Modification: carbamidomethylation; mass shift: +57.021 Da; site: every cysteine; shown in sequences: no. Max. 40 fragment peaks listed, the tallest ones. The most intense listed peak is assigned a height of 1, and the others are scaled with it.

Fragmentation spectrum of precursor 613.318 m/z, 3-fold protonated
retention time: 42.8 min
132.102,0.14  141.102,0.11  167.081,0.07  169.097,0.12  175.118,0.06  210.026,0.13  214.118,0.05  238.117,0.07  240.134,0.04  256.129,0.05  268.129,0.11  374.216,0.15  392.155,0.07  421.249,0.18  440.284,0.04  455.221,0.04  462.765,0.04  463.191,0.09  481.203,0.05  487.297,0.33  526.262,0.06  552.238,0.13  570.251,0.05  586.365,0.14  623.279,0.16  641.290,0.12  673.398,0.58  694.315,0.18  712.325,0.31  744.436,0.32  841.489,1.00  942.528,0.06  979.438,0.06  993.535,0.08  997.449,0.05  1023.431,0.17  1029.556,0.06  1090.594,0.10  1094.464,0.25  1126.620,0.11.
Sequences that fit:
1. EGPGSAAAAPSTPASVIAQR, probability 99%
Modified residues: none | Calculated mass: 1836.9330 Da | Explained intensity: 77% | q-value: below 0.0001 | Protein: Fimbrin (SMACR_06170, A0A8S8ZRL9) | Residues: 85-104 | Precursor neutral mass: 1836.932 Da | Stretches of unproven order: E1-A7, A18-Q19
Annotation: 141.10 AP-CO internal, 169.10 AP internal, 175.12 y1, 214.12 AAA internal, 240.13 AAP internal, 256.13 a3, 374.22 y3, 421.25 y8++, 455.22 PGSAAA internal, 462.77 y9-H2O++, 481.20 b6-H2O, 487.30 y4, 552.24 b7-H2O, 570.25 b7, 586.37 y5, 623.28 b8-H2O, 641.29 b8, 673.40 y6, 694.32 b9-H2O, 712.33 b9, 744.44 y7, 841.49 y8, 942.53 y9, 979.44 b12-H2O, 997.45 b12, 1029.56 y10, 1126.62 y11

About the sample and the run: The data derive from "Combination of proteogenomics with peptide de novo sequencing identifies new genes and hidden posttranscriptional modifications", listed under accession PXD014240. In terms of species, the sample is from Sordaria macrospora. The sample: strain: R19027 (wild type); genotype: wild type; genome: PRJNA391581; material: mycelium; time: 7 days; medium: BMM liquid medium; method: trypsin digestion, pH 8. Protease used: trypsin.